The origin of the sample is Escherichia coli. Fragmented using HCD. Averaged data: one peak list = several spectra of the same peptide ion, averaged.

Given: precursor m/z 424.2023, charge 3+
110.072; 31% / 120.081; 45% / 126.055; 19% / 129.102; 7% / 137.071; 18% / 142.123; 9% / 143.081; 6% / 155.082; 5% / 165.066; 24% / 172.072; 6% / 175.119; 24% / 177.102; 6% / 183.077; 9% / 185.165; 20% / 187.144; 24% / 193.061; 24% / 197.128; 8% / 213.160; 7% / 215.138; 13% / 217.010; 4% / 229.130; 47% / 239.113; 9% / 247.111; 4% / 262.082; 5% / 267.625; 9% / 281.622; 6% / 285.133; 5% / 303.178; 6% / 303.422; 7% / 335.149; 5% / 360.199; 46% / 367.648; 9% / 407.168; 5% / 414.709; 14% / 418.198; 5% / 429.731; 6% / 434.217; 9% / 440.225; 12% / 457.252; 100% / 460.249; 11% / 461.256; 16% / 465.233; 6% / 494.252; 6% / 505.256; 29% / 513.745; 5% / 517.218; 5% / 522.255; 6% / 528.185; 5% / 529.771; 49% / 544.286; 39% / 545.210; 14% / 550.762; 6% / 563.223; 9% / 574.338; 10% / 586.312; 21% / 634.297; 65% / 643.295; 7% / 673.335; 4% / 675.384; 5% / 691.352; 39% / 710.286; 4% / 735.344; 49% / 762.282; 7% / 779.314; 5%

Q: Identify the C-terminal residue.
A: It is arginine (R).

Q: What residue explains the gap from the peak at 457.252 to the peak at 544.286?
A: It works out to 87.034, which fits serine (S) (residue mass 87.032).

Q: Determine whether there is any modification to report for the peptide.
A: Yes, namely acetylation on T4.

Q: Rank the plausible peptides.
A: QGNT[Acetyl]HFSPGQR, 0.99

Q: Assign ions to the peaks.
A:
457.252: y4
229.130: y4^2
360.199: y3
120.081: Imm-F
544.286: y5
691.352: y6
110.072: Imm-H
175.119: y1
414.709: y7^2
440.225: y4-17
563.223: b5-17
303.178: y2
281.622: b5-18^2
172.072: internal-GN
418.198: parent-18^3
155.082: internal-PG
285.133: internal-HF
673.335: y6-18
710.286: b6-17

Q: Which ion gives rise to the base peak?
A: m/z 457.252 is labelled y4, which refers to the last 4 residues (PGQR), charge 1+.